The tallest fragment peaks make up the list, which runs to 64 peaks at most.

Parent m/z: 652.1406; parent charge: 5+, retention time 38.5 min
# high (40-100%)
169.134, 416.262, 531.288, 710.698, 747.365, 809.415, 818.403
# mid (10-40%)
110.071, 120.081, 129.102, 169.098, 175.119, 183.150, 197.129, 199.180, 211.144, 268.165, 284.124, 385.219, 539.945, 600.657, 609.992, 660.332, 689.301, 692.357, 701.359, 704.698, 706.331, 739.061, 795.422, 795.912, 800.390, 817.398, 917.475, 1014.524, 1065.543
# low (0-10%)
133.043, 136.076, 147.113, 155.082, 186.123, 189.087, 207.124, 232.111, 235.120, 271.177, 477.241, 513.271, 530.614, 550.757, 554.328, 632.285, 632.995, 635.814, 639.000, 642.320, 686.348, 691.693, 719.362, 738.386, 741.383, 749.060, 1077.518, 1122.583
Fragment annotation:
- y1 +R, 175.12
- y4 +GAL, 416.26
- y5 +D, 531.29
- y6 +E, 660.33
- y7 +S, 747.37
- y8 +A, 818.40
- y9 +V, 917.48
- y10 +P, 1014.52
- b3 +RLD, 385.22
- b5 +SC[+57.0215], 632.29
- b6 +G, 689.30
- b7 +K, 817.40
- b10++ +PGE, 550.76
- b12++ +LG, 635.81
- b13++ +L, 692.36
- b15++ +PH, 809.42
- b15+++, 539.95
- b17+++ +PL, 609.99
- b18+++ +S, 639.00
- b20+++ +TG, 691.69
- b21++ +G, 1065.54
- b21+++, 710.70
- y2-NH3, 271.18
- y6-H2O, 642.32
- y8-H2O, 800.39
- b9-H2O++, 477.24
- PG internal, 155.08
- PV-CO internal, 169.13
- LP-CO internal, 183.15
- GK internal, 186.12
- ST internal, 189.09
- PV internal, 197.13
- PH-CO internal, 207.12
- LP internal, 211.14
- PH internal, 235.12
- GLP internal, 268.17
- PGE internal, 284.12
- PLSTGG internal, 513.27
- immonium H, 110.07
- immonium C(cam), 133.04
Best hit: RLDSC[+57.0215]GKPGELGLPHPLSTGGLPVASEDGALR
Confidence: 0.99
Elemental formula: C139H230N42O46S | Monoisotopic mass: 3255.6670 Da | Error: -0.1 ppm | Cleavages seen: 20 of 31 | Observed mass: 3255.667 Da

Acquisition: Experimental condition: run type: standard. Frag. method: HCD. Origin: chemical peptide synthesis.